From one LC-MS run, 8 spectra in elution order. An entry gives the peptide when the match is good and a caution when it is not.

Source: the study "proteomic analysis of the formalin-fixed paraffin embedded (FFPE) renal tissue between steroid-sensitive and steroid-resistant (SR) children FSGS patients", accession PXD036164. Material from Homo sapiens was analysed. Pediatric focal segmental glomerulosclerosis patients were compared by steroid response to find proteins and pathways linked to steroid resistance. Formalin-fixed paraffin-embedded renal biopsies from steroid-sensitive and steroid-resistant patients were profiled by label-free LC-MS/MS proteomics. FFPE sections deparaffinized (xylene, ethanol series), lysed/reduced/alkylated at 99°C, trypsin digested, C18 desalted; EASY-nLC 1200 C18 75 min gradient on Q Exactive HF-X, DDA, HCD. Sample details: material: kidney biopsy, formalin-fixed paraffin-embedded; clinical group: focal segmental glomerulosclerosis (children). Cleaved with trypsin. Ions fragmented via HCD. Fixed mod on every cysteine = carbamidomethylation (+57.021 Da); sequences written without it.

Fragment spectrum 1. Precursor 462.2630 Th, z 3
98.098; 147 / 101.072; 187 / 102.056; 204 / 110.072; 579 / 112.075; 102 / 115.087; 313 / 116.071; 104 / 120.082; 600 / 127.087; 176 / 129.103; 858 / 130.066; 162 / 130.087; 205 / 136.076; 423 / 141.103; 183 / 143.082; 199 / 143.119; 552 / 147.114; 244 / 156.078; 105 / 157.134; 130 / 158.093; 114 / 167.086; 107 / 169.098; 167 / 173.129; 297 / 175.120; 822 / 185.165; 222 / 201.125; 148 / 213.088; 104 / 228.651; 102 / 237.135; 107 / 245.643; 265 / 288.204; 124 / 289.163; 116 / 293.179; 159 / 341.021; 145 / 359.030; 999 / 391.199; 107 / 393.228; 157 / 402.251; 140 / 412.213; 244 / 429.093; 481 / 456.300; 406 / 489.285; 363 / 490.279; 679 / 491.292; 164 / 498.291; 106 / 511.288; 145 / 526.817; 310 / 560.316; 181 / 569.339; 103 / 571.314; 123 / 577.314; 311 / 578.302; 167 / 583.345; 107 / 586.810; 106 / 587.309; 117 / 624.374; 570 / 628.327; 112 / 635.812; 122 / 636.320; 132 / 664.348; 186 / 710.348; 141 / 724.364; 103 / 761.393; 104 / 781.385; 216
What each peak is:
| m/z | ion |
|---|---|
| 175.120 | y1 |
| 393.228 | y3 |
| 490.279 | y4 |
| 245.643 | y4++ |
| 577.314 | y5 |
| 289.163 | y5++ |
| 664.348 | y6 |
| 761.393 | y7 |
| 586.810 | y11++ |
| 624.374 | b6 |
| 158.093 | y1-NH3 |
| 237.135 | y4-NH3++ |
| 578.302 | y11-NH3++ |
| 185.165 | a2 |
| 120.082 | imm(F) |
| 587.309 | y11++ isotope |
Best hit: LVK[+14.0157]GPDPSSPAFR (0.65); alternatively LVKGPD[+14.0157]PSSPAFR (0.20)
The fragments leave the site open.
Protein match: Thrombospondin-1 (THBS1, P07996); Protein positions: 48-60; Organism: Homo sapiens

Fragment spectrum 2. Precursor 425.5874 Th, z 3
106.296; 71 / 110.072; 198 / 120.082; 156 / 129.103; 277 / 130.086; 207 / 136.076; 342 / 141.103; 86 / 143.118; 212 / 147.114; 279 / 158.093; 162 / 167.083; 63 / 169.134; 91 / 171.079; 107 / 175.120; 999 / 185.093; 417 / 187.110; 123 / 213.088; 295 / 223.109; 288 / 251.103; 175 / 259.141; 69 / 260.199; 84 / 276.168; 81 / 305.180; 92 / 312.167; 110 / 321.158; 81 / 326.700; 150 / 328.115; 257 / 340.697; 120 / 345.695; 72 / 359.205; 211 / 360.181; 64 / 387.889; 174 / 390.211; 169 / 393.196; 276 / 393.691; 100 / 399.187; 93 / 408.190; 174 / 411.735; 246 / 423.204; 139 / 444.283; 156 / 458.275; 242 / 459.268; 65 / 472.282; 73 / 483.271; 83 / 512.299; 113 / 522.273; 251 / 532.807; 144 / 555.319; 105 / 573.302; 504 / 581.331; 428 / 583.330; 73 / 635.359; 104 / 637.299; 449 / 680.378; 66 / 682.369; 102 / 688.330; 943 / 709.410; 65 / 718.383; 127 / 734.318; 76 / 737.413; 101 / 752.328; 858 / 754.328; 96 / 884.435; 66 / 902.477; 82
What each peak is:
| m/z | ion |
|---|---|
| 147.114 | y1 |
| 260.199 | y2 |
| 444.283 | y4 |
| 483.271 | y8++ |
| 532.807 | y9++ |
| 581.331 | y10++ |
| 387.889 | y10+++ |
| 129.103 | y1-H2O |
| 130.086 | y1-NH3 |
| 718.383 | y6-H2O |
| 360.181 | y6-NH3++ |
| 136.076 | imm(Y) |
Best hit: LPVK[+14.0157]SEYPSIK (0.75); alternatively LPVKSE[+14.0157]YPSIK (0.10)
The fragments leave the site open.
Protein match: NPC intracellular cholesterol transporter 2 (NPC2, P61916); Protein positions: 113-123; Organism: Homo sapiens

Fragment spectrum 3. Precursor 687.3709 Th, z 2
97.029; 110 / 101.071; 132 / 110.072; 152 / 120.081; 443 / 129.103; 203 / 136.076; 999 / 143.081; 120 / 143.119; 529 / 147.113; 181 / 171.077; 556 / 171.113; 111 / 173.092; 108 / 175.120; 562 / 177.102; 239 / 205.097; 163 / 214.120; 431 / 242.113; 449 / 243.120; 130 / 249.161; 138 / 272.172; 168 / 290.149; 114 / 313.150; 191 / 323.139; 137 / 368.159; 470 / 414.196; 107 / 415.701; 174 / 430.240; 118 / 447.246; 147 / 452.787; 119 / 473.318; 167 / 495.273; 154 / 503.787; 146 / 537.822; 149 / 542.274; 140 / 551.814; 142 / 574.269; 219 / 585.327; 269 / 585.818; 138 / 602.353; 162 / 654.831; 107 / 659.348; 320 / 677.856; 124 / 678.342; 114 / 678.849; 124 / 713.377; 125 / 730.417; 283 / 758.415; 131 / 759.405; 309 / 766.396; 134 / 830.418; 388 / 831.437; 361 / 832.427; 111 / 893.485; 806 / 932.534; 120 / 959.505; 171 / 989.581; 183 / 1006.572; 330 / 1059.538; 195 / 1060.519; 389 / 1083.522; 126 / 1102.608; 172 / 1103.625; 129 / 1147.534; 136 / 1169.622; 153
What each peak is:
| m/z | ion |
|---|---|
| 175.120 | y1 |
| 473.318 | y4 |
| 602.353 | y5 |
| 730.417 | y6 |
| 893.485 | y7 |
| 447.246 | y7++ |
| 1006.572 | y8 |
| 503.787 | y8++ |
| 1169.622 | y9 |
| 585.327 | y9++ |
| 205.097 | b2 |
| 368.159 | b3 |
| 495.273 | y8-NH3++ |
| 177.102 | a2 |
| 678.849 | precursor-NH3++ |
| 414.196 | int. QEGV |
| 101.071 | imm(Q) |
| 120.081 | imm(F) |
| 136.076 | imm(Y) |
Best hit: GFYIYQEGVK[+14.0157]R (0.85)
Modifications: methylation on K10; Formula: C65H96N16O17; Calculated mass: 1372.7139 Da; Precursor error: +9.7 ppm; Protein match: Trifunctional enzyme subunit alpha, mitochondrial (HADHA, P40939); Protein positions: 635-645; Organism: Homo sapiens

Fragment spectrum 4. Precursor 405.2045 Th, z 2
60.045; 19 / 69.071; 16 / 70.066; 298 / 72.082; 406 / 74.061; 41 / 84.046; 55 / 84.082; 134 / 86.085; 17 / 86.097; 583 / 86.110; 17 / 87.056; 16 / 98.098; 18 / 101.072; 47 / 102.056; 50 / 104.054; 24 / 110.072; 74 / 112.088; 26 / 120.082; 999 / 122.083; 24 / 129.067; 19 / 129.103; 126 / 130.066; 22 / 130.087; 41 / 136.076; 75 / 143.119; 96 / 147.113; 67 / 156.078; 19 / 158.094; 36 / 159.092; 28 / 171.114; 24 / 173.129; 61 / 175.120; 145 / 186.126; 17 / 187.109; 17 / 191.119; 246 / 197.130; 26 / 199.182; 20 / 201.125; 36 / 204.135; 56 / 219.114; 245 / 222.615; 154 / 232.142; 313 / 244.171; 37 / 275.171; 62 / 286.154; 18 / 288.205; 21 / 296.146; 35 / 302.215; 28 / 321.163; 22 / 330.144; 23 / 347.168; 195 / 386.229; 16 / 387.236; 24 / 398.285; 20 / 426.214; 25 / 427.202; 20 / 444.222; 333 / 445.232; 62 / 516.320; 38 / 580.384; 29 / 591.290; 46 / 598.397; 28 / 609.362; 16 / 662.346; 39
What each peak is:
| m/z | ion |
|---|---|
| 175.120 | y1 |
| 232.142 | y2 |
| 347.168 | y3 |
| 444.222 | y4 |
| 222.615 | y4++ |
| 591.290 | y5 |
| 296.146 | y5++ |
| 219.114 | b2 |
| 158.094 | y1-NH3 |
| 330.144 | y3-NH3 |
| 426.214 | y4-H2O |
| 191.119 | a2 |
| 70.066 | imm(P) |
| 112.088 | imm(R-NH3) |
| 120.082 | imm(F) |
Best hit: FAFPN[+0.9840]GR (0.98)
Modifications: deamidation on N5; Formula: C38H52N10O10; Calculated mass: 808.3868 Da; Precursor error: +9.5 ppm; Protein match: Galactosylceramide sulfotransferase (GAL3ST1, Q99999); Protein positions: 106-112; Organism: Homo sapiens

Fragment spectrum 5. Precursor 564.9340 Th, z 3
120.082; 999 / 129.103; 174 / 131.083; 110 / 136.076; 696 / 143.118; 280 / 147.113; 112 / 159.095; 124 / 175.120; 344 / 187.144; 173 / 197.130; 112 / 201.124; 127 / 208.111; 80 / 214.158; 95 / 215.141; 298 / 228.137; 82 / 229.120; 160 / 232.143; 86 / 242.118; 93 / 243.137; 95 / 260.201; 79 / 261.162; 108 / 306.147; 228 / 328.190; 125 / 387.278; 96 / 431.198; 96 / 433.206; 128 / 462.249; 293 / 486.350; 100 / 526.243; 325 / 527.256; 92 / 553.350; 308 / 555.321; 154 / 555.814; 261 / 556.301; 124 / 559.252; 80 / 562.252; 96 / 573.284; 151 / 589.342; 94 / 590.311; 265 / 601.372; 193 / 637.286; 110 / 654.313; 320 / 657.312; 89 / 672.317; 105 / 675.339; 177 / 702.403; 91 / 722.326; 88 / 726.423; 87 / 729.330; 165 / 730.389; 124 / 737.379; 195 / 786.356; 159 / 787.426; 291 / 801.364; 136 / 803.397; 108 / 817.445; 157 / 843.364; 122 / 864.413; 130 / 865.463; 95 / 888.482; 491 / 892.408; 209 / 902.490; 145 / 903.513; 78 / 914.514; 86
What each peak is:
| m/z | ion |
|---|---|
| 175.120 | y1 |
| 232.143 | y2 |
| 526.243 | y4 |
| 654.313 | y5 |
| 801.364 | y6 |
| 672.317 | b6 |
| 729.330 | b7 |
| 892.408 | b8 |
| 462.249 | y4-CH4SO |
| 637.286 | y5-NH3 |
| 722.326 | b12-H2O++ |
| 143.118 | a2 |
| 864.413 | a8 |
| 559.252 | precursor-NH3+++ |
| 120.082 | imm(F) |
| 136.076 | imm(Y) |
Best hit: GIK[+14.0157]DEDGYFQFM[+15.9949]GR (0.45); alternatively GIKDE[+14.0157]DGYFQFM[+15.9949]GR (0.15); alternatively GIKD[+14.0157]EDGYFQFM[+15.9949]GR (0.15); alternatively GIKDED[+14.0157]GYFQFM[+15.9949]GR (0.15)
The fragments leave the site open.

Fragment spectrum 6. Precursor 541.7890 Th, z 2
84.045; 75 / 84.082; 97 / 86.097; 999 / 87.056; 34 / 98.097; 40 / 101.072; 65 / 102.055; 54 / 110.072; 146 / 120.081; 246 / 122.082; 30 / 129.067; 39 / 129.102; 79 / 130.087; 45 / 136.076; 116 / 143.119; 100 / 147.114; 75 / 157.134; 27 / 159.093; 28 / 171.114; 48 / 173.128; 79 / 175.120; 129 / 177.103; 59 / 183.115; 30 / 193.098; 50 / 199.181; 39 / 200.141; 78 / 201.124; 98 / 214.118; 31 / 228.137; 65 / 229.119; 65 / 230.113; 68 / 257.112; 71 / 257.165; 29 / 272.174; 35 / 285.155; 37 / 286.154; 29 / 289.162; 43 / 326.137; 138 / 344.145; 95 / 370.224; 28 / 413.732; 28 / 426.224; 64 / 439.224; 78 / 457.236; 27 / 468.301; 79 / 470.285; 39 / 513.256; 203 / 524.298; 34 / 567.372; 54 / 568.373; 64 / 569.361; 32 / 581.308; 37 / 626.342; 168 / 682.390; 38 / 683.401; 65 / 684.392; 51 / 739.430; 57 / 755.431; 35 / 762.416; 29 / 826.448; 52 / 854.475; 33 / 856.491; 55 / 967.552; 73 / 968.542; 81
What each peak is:
| m/z | ion |
|---|---|
| 175.120 | y1 |
| 289.162 | y3 |
| 426.224 | y4 |
| 513.256 | y5 |
| 626.342 | y6 |
| 739.430 | y7 |
| 370.224 | y7++ |
| 826.448 | y8 |
| 413.732 | y8++ |
| 257.112 | b2 |
| 344.145 | b3 |
| 457.236 | b4 |
| 326.137 | b3-H2O |
| 439.224 | b4-H2O |
| 229.119 | a2 |
| 173.128 | int. LS-CO |
| 183.115 | int. LS-H2O |
| 201.124 | int. LS |
| 86.097 | imm(L/I) |
| 110.072 | imm(H) |
Best hit: [+27.9949]-DLSLLSHGGR (0.80)

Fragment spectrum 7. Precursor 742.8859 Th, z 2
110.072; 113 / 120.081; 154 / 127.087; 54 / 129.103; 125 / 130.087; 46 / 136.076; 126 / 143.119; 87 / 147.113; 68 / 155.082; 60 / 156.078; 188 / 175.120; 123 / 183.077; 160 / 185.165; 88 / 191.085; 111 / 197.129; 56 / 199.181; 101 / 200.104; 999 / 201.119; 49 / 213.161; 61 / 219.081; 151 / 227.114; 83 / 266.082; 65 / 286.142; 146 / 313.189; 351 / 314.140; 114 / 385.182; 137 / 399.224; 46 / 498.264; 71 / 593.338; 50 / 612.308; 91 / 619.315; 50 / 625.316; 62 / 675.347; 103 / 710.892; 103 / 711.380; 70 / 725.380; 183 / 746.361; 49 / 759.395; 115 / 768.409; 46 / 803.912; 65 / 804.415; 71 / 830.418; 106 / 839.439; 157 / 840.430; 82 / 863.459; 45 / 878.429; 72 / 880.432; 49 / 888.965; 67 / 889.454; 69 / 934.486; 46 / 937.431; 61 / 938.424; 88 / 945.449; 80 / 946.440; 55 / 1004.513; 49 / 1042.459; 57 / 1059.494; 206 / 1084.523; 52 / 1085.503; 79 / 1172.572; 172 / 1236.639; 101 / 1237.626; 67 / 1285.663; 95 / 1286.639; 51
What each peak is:
| m/z | ion |
|---|---|
| 156.078 | y1 |
| 227.114 | y2 |
| 314.140 | y3 |
| 385.182 | y4 |
| 498.264 | y5 |
| 612.308 | y6 |
| 830.418 | y8 |
| 945.449 | y9 |
| 1059.494 | y10 |
| 1172.572 | y11 |
| 1285.663 | y12 |
| 200.104 | b2 |
| 313.189 | b3 |
| 1042.459 | y10-NH3 |
| 183.077 | b2-NH3 |
| 110.072 | imm(H) |
| 120.081 | imm(F) |
Best hit: AQIINDAFNLASAH (0.99)
Modifications: none; Formula: C65H101N19O21; Calculated mass: 1483.7419 Da; Precursor error: +10.3 ppm; Protein match: Aminopeptidase N (ANPEP, P15144); Protein positions: 659-672; Organism: Homo sapiens; Cleavage: one end was not made by the enzyme

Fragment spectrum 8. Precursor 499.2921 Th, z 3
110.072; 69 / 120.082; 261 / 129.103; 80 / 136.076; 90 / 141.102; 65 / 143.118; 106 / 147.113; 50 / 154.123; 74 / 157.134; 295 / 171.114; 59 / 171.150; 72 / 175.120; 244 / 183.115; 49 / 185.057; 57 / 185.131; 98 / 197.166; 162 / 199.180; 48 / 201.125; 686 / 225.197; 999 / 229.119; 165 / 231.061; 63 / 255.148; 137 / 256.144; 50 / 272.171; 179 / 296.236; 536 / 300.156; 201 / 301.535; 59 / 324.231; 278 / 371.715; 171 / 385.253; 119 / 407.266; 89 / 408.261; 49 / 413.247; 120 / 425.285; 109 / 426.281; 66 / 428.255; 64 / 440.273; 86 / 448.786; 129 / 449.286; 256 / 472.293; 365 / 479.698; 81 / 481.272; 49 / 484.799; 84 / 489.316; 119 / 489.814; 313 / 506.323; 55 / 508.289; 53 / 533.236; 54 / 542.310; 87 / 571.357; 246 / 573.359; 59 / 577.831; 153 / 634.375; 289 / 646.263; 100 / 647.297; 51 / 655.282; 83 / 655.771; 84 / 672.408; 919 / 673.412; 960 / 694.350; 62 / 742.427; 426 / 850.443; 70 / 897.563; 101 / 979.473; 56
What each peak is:
| m/z | ion |
|---|---|
| 175.120 | y1 |
| 742.427 | y6 |
| 371.715 | y6++ |
| 428.255 | y7++ |
| 484.799 | y8++ |
| 542.310 | y9++ |
| 577.831 | y10++ |
| 634.375 | y11++ |
| 229.119 | b2 |
| 413.247 | b4 |
| 201.125 | a2 |
| 300.156 | int. LAD |
| 324.231 | int. LIP |
Best hit: DILADLIPK[+14.0157]EQAR (0.65); alternatively DILADLIPKE[+14.0157]QAR (0.20)
The fragments leave the site open.
Protein match: Citrate synthase, mitochondrial (CS, O75390); Protein positions: 35-47; Organism: Homo sapiens